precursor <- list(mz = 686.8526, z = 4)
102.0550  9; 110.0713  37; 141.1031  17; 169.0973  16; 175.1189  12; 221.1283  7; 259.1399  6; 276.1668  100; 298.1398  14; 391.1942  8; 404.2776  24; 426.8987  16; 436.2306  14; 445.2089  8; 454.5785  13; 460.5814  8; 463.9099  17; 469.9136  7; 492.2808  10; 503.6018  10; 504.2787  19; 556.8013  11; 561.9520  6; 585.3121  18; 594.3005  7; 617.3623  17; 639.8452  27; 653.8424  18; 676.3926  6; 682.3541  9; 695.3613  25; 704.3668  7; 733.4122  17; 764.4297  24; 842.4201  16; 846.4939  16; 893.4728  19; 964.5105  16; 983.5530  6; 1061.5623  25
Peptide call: (itraq8)-VSGQGLHEGHTFEPAEFIIDTR, almost certain
Modified residues: an iTRAQ 8-plex tag on the N-terminus
Error: -2.2 ppm
Matched intensity: 85%
Backbone bonds with an ion: 18 of 21
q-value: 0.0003
Marked peaks: [(102.06, "immonium E"), (110.07, "immonium H"), (141.10, "internal-PA-CO"), (169.10, "internal-PA"), (175.12, "y1+"), (259.14, "y2-NH3+"), (276.17, "y2+"), (298.14, "internal-EPA"), (391.19, "y3+"), (404.28, "b1+"), (436.23, "b10+++"), (445.21, "internal-FEPA"), (469.91, "b11+++"), (492.28, "b7++"), (504.28, "y4+"), (556.80, "b8++"), (561.95, "b13+++"), (585.31, "b9++"), (594.30, "b14+++"), (617.36, "y5+"), (653.84, "b10++"), (676.39, "b4+"), (682.35, "prec-H2O++++"), (695.36, "b11-H2O++"), (704.37, "b11++"), (733.41, "b5+"), (764.43, "y6+"), (842.42, "b13++"), (846.49, "b6+"), (893.47, "y7+"), (964.51, "y8+"), (983.55, "b7+"), (1061.56, "y9+")]

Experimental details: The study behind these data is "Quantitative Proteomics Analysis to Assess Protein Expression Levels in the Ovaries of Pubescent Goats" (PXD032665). The sample analysed here came from Capra hircus. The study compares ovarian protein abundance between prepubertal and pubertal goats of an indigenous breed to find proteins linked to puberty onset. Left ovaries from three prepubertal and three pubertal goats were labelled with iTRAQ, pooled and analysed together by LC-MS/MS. Conditions of this sample: strain: Anhui white goat; material: ovary; itraq mix: prepubertal and pubertal ovaries. Enzymatic digestion was performed using trypsin. Instrument = Q Exactive HF.